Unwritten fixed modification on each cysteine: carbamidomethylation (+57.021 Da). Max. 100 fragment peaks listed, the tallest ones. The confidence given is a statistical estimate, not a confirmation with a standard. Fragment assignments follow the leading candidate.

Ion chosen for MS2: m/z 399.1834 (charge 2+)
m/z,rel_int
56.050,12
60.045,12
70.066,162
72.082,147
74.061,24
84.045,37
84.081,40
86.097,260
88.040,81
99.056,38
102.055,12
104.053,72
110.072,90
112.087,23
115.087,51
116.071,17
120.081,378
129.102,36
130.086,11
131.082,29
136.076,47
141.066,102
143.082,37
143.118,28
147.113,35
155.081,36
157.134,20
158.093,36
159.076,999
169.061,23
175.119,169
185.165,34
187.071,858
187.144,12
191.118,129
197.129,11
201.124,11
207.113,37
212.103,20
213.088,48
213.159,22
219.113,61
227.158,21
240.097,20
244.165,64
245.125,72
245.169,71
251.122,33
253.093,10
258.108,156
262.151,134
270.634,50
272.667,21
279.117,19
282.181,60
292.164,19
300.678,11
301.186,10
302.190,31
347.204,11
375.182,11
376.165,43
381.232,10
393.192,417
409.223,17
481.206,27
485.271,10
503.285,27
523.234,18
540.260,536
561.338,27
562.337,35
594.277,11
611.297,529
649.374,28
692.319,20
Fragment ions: 175.119 [y(1) +R], 262.151 [y(2) +S], 393.192 [y(3) +M], 540.260 [y(4) +F], 270.634 [y(4)++], 611.297 [y(5) +A], 187.071 [b(2) +DA], 258.108 [b(3) +A], 158.093 [y(1)-NH3], 245.125 [y(2)-NH3], 375.182 [y(3)-H2O], 376.165 [y(3)-NH3], 523.234 [y(4)-NH3], 169.061 [b(2)-H2O], 240.097 [b(3)-H2O], 88.040 [a(1)], 159.076 [a(2)], 115.087 [int. AA-CO], 143.082 [int. AA], 191.118 [int. AF-CO], 219.113 [int. AF], 251.122 [int. FM-CO], 279.117 [int. FM], 60.045 [immonium S], 104.053 [immonium M], 112.087 [immonium R-NH3], 120.081 [immonium F]
Interpretation: DAAFMSR (confidence 99%)
Intensity explained: 72%
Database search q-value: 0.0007
Residues the ladder does not order: D1-A2

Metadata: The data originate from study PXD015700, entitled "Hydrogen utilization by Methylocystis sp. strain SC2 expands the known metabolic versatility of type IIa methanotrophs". The sample was sourced from Methylocystis hydrogenophila. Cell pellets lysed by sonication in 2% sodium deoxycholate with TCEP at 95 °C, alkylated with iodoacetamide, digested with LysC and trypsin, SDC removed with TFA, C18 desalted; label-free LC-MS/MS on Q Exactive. Conditions of this sample: strain: SC2; material: cells. Enzymatic digestion was performed using trypsin. Instrument = Q Exactive.